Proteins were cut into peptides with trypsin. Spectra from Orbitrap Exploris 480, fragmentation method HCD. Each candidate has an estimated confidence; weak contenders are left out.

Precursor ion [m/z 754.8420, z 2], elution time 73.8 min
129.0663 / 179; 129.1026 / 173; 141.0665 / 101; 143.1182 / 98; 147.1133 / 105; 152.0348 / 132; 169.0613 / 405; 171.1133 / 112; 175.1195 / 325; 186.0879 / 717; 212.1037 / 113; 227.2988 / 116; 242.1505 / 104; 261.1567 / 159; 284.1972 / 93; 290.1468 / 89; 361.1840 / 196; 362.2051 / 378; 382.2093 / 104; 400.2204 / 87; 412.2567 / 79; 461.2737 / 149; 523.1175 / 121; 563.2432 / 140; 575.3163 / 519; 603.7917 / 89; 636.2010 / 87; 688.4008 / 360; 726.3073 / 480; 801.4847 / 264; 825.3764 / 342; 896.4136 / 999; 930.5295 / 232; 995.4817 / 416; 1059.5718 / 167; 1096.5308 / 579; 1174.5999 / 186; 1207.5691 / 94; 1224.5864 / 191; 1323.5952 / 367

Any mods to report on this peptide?
The answer is yes: methylthio (MMTS) blocking on C3.

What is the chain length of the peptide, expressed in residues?
Length: 13 residues.

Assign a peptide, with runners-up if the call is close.
GQC(+45.99)DEELINVTNK - very high, 99%

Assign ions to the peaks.
y1-H2O at 129.1026 | y1 at 147.1133 | b2-NH3 at 169.0613 | b2 at 186.0879 | y2 at 261.1567 | y3 at 362.2051 | y4 at 461.2737 | int C(+45.99)DEE at 523.1175 | y5 at 575.3163 | y6 at 688.4008 | y7 at 801.4847 | y8 at 930.5295 | y9 at 1059.5718 | y10 at 1174.5999 | y11 at 1323.5952

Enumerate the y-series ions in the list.
y1, y2, y3, y4, y5, y6, y7, y8, y9, y10 and y11.

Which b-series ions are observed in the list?
b2.

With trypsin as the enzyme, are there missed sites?
There are none.